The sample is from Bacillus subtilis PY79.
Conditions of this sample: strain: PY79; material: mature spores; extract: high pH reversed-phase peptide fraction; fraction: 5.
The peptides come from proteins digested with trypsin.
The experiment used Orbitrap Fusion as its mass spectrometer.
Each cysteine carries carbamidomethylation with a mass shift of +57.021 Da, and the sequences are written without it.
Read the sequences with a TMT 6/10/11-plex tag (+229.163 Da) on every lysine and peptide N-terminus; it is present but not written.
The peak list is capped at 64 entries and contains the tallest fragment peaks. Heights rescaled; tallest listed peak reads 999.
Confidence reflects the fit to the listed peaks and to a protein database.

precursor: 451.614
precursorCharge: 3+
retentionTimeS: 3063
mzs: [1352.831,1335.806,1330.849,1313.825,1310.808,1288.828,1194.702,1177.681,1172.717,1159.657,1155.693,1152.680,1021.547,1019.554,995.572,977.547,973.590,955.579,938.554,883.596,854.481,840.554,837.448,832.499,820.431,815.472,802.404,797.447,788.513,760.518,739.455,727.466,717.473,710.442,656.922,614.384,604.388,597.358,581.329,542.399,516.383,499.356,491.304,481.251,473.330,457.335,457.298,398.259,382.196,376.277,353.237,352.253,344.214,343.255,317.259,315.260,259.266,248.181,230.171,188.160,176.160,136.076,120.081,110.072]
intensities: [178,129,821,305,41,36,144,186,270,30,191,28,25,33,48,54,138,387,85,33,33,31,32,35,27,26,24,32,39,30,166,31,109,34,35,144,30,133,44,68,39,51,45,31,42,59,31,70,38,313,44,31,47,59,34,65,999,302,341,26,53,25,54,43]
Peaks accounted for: {"whole tag": 230.171, "a1": 315.260, "b1": 343.255, "y1": 376.277, "b2": 499.356, "b3-NH3": 597.358, "b3": 614.384, "b4-NH3": 710.442, "b4": 727.466, "y4": 739.455, "y5-NH3": 837.448, "b5": 840.554, "y5": 854.481, "prec": 1352.831}
Suggested sequence: IRDIIDK with a sodium ion in place of a proton (+21.982 Da); the site is not settled, probability 0.85